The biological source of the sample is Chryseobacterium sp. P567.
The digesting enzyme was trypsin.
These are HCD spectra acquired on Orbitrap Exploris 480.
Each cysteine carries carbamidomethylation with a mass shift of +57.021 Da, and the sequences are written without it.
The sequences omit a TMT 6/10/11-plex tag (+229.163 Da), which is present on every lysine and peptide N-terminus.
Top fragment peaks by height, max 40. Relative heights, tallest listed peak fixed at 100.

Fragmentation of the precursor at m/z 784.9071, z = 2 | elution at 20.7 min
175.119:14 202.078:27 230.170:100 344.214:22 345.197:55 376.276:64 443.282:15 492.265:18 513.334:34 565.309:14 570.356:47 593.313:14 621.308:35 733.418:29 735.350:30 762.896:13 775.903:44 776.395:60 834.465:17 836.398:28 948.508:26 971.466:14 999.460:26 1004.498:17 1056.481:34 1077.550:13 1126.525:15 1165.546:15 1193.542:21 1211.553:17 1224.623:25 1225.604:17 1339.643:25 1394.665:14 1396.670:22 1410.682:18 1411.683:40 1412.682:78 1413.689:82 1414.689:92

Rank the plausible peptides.
DFENTYGHK [high, 99%]

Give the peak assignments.
376.276,y1
513.334,y2
570.356,y3
733.418,y4
834.465,y5
948.508,y6
1077.550,y7
1224.623,y8
345.197,b1
492.265,b2
621.308,b3
735.350,b4
836.398,b5
999.460,b6
1056.481,b7
1193.542,b8
593.313,a3
971.466,a6
1165.546,a8
775.903,p-H2O++
776.395,p-NH3++
230.170,whole tag

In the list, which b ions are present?
b1, b2, b3, b4, b5, b6, b7 and b8.

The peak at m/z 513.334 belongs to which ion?
m/z 513.334 corresponds to y2, i.e. the last 2 residues (HK), charge 1+.

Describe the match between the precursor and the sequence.
The computed m/z is 784.9091; the error is therefore -2.6 ppm.

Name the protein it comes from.
Serine hydroxymethyltransferase (glyA, A0AAD0YTT6, Chryseobacterium indologenes), residues 234 to 242; number of other genes with the same peptide: 1.